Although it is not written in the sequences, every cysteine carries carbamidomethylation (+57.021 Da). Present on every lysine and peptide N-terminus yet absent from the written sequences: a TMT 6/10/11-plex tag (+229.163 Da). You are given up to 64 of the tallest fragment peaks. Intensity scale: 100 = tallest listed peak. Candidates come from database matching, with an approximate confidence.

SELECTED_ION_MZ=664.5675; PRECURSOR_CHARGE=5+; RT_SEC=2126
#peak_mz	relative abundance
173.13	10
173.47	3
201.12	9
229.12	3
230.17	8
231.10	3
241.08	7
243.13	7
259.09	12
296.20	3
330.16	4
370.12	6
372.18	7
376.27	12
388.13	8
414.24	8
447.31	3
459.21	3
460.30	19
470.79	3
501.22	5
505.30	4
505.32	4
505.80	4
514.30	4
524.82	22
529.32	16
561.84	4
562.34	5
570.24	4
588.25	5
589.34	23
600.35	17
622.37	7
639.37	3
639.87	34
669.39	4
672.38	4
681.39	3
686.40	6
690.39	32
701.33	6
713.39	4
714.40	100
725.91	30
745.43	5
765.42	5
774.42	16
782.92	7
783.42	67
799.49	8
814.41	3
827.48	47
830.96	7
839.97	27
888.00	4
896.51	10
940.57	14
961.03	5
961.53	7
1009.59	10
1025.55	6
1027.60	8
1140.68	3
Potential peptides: {"LGEANILSLEEELIDATTEEGKEK": 0.99}
Mods: only the fixed ones
Elemental formula: C136[13C]12H247N30[15N]3O51
Matched intensity: 86%
Cleavages seen: 20 of 23
Neutral mass: 3317.801 Da
Residues whose order the peaks leave open: L1-E3, G21-K22
Peak identities: {"376.27": "y1", "505.32": "y2", "460.30": "y4^2", "524.82": "y5^2", "589.34": "y6^2", "639.87": "y7^2", "690.39": "y8^2", "725.91": "y9^2", "783.42": "y10^2", "839.97": "y11^2", "896.51": "y12^2", "961.03": "y13^2", "1025.55": "y14^2", "529.32": "b3", "600.35": "b4", "714.40": "b5", "827.48": "b6", "940.57": "b7", "1027.60": "b8", "1140.68": "b9", "681.39": "y8-H2O^2", "774.42": "y10-H2O^2", "830.96": "y11-H2O^2", "1009.59": "b8-H2O", "686.40": "a5", "799.49": "a6", "173.13": "internal LS-CO", "201.12": "internal LS", "229.12": "internal ID", "231.10": "internal TE", "241.08": "internal EE-H2O", "243.13": "internal LE", "259.09": "internal EE", "330.16": "internal SLE", "370.12": "internal EEE-H2O", "372.18": "internal LEE", "388.13": "internal EEE", "459.21": "internal SLEE", "501.22": "internal LEEE", "230.17": "cleaved tag", "961.53": "y13^2 M+1"}

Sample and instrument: The sample was sourced from Thermochaetoides thermophila. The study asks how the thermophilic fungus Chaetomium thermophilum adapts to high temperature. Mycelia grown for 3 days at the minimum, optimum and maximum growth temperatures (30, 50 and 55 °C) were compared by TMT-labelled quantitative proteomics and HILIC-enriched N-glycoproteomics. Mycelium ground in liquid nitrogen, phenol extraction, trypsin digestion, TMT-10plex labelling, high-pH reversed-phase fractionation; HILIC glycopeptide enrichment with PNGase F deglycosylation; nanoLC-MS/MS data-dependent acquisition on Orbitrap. Enzyme: trypsin. Which instrument and fragmentation? Q Exactive Plus and HCD.